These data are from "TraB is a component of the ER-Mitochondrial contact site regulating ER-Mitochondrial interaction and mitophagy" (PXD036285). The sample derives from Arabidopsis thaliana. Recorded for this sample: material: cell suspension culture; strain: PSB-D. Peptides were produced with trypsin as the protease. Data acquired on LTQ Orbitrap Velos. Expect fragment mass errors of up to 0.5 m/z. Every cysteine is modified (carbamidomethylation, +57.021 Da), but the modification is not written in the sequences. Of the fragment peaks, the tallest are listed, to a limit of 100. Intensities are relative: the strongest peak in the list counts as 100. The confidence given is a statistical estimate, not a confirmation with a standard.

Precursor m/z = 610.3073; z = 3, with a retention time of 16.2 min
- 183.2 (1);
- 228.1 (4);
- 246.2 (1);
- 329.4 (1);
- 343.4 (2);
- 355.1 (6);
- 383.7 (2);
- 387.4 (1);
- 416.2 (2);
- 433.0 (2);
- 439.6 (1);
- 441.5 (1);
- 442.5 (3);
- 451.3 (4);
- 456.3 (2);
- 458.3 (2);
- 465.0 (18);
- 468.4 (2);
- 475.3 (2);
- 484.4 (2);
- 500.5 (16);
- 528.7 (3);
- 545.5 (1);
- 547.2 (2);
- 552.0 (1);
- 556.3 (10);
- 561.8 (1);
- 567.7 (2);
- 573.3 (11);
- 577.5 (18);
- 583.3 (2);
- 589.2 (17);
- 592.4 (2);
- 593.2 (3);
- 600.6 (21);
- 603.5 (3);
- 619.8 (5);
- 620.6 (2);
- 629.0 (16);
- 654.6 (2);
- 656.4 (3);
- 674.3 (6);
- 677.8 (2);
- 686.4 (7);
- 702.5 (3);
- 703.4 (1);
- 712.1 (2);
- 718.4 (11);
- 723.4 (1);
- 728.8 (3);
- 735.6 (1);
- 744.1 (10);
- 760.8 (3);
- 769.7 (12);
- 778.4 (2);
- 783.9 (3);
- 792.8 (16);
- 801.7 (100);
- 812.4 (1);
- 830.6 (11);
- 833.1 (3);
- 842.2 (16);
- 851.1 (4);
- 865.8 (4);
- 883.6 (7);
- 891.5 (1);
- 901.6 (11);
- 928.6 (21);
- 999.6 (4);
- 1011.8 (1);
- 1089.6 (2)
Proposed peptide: VKDDDEKAPLSM[+15.9949]THVK
Match confidence: very high
Mods: oxidation on M12
Calculated mass: 1827.9037 Da
Precursor mass error: -2.0 ppm
Explained intensity: 68%
Cleavages seen: 10 of 15
Observed mass: 1827.900 Da
Residues the ladder does not order: P9-L10, S11-V15
Annotation:
343.4	b3
451.3	b8++
458.3	b4
465.0	y8++
500.5	y9++
556.3	b5-NH3 or b10++
573.3	b5
577.5	y15+++
629.0	y11++
686.4	y12++
702.5	b6
703.4	b6 iso1
718.4	y6
744.1	y13++
792.8	b14++ or y14-H2O++
801.7	y14++
830.6	b7
833.1	b15-H2O++
842.2	b15++
883.6	b8-H2O
901.6	b8
928.6	y8
999.6	y9